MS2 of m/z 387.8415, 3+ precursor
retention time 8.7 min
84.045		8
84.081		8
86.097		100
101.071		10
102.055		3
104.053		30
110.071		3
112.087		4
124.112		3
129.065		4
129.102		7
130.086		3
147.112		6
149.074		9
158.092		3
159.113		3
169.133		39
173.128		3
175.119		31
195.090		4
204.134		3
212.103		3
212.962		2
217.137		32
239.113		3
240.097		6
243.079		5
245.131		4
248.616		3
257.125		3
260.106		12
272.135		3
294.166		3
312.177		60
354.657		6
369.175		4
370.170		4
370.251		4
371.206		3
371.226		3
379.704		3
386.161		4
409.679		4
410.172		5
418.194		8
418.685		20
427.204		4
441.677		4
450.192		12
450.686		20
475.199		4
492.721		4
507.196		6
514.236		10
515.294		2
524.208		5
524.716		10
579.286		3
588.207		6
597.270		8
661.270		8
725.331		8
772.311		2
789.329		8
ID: IMQQM[Oxidation]SDHR (confidence 0.99)
PTMs: oxidation on M5
Calculated mass: 1160.5067 Da
Precursor error: -3.4 ppm
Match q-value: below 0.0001
Source protein: N(G),N(G)-dimethylarginine dimethylaminohydrolase 1 (DDAH1, P56965)
Residues: 200-208
Organism: Bos taurus
Order taken from the database: none
Fragment assignments: 84.045 immonium Q-NH3 | 86.097 immonium L/I | 101.071 immonium Q | 104.053 immonium M | 110.071 immonium H | 112.087 immonium R-NH3 | 158.092 y1-NH3+ | 175.119 y1+ | 217.137 a2+ | 245.131 b2+ | 248.616 y4-H2O++ | 257.125 int. QQ | 260.106 int. MQ | 294.166 y2-H2O+ | 312.177 y2+ | 386.161 y6-H2O++ | 427.204 y3+ | 450.192 y7-H2O++ | 450.686 y7-NH3++ | 492.721 y8-CH4SO++ | 514.236 y4+ | 524.716 y8++ | 597.270 y5-CH4SO+ | 661.270 y5+ | 725.331 y6-CH4SO+ | 789.329 y6+

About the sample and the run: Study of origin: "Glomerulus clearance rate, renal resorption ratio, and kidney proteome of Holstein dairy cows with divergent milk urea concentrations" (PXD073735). This sample is of Bos taurus origin. Sample details: strain: German Holstein; material: kidney cortex and medulla; medium: total mixed ration, 15% crude protein. Enzyme: trypsin. Analysis was carried out on Q Exactive HF.